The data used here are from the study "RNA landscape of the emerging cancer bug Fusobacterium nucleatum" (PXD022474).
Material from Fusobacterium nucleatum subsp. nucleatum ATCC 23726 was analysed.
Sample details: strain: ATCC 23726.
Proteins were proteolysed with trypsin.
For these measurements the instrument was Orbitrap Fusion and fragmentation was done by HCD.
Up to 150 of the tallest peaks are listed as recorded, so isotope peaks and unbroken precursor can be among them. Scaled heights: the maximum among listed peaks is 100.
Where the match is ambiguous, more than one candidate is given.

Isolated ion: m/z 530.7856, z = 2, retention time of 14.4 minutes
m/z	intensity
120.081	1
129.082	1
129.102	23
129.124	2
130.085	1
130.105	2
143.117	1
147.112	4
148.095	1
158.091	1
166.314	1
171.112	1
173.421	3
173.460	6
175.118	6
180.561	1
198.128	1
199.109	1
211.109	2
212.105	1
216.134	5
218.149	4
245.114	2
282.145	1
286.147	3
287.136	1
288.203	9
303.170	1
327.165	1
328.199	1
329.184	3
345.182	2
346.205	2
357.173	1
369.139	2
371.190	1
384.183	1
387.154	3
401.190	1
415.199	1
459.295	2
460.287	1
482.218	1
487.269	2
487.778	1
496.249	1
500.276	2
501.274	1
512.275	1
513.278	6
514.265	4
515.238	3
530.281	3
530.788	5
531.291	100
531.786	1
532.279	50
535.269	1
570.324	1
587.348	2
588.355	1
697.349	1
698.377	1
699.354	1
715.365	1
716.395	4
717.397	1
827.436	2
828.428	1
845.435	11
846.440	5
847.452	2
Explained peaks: 129.102 (y1-H2O), 130.085 (y1-NH3), 130.105 (y1-H2O M+1), 147.112 (y1), 199.109 (b2-NH3), 216.134 (b2), 218.149 (y2), 327.165 (b3-H2O), 328.199 (y3-H2O), 329.184 (y3-NH3), 345.182 (b3), 346.205 (y3), 371.190 (internal EQI), 459.295 (y4), 487.269 (y8++), 530.788 (precursor++), 570.324 (y5-NH3), 587.348 (y5), 588.355 (y5 M+1), 697.349 (b6-H2O), 698.377 (y6-H2O), 699.354 (y6-NH3), 715.365 (b6), 716.395 (y6), 717.397 (y6 M+1), 827.436 (y7-H2O), 845.435 (y7), 846.440 (y7 M+1)
Best hit: SKEEQIQAK
P(correct): 0.85
Close rivals: SKEEQLQAK [0.15]
The I/L forms fit the peaks equally well.
Modified residues: none
Monoisotopic mass: 1059.5560 Da
Mass error: +0.6 ppm
Bonds covered: 8 of 8
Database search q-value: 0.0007